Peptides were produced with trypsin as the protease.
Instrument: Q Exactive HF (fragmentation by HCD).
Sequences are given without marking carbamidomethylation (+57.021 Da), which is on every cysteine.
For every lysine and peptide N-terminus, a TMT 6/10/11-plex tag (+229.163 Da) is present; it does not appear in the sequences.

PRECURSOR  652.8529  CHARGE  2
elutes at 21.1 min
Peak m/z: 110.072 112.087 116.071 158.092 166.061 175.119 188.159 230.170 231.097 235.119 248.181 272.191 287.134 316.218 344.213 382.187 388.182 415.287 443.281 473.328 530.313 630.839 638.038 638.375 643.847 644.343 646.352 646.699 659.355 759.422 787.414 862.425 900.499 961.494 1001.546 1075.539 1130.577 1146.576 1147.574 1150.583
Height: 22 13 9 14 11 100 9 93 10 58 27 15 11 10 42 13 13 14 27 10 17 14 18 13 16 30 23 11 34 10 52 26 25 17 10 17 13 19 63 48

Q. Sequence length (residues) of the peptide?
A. The peptide has 9 residues.

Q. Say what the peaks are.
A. 175.119 [y1] | 230.170 [whole tag] | 787.414 [b5] | 344.213 [b1] | 659.355 [b4] | 644.343 [precursor-NH3++] | 443.281 [b2] | 862.425 [y7] | 900.499 [b6] | 646.352 [y5] | 530.313 [b3] | 961.494 [y8] | 643.847 [precursor-H2O++] | 158.092 [y1-NH3] | 415.287 [a2] | 112.087 [R-NH3 immonium] | 388.182 [y3-NH3] | 287.134 [y2-NH3] | 1001.546 [b7] | 316.218 [a1] | 231.097 [internal-TE] | 759.422 [a5]

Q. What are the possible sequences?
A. NVSEQLTER
Match confidence: 99%

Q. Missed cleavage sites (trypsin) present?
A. No missed sites.

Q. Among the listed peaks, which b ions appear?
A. b1, b2, b3, b4, b5, b6 and b7.